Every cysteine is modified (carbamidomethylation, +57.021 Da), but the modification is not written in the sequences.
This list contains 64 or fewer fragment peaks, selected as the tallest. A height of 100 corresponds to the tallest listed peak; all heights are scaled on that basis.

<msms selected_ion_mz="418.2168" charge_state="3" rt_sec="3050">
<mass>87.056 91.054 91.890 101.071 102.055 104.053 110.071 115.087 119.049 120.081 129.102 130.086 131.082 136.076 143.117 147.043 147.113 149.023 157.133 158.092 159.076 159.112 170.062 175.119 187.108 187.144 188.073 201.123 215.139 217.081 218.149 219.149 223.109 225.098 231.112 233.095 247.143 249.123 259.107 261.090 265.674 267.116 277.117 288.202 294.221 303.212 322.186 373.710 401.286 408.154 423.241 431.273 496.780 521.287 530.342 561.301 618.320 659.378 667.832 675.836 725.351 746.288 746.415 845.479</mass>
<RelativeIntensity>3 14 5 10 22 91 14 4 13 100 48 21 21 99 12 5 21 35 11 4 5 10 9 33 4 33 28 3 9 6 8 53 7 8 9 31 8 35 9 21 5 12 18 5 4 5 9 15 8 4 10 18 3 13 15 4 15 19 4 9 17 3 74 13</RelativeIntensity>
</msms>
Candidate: MEFVSEVQRK
Confidence: firm
Other candidates: none found
Chemical formula: C54H89N15O17S | Monoisotopic mass: 1251.6282 Da | Intensity explained: 46% | Bond coverage: 9 of 9 | From protein: Small ribosomal subunit protein mS26 (MRPS26, Q9BYN8) | Residues: 72-81 | Precursor neutral mass: 1251.629 Da | Order not fixed by the main ion series: none
Fragment annotation: 101.071 (imm(Q)), 102.055 (imm(E)), 104.053 (imm(M)), 120.081 (imm(F)), 129.102 (y1-H2O), 130.086 (y1-NH3), 147.113 (y1), 233.095 (a2), 261.090 (b2), 265.674 (y4(2+)), 303.212 (y2), 373.710 (y6(2+)), 408.154 (b3), 423.241 (y7(2+)), 431.273 (y3), 496.780 (y8(2+)), 530.342 (y4), 561.301 (y9(2+)), 659.378 (y5), 746.415 (y6), 845.479 (y7)

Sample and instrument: Taxon: Homo sapiens. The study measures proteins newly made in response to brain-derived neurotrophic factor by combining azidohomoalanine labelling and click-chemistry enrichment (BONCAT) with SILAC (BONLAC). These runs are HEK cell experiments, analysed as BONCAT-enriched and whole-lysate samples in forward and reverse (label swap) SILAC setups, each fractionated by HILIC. The sample: material: cultured cells; fraction: HILIC fraction 11. Protein cleavage by trypsin. The technique used to fragment the peptides was HCD.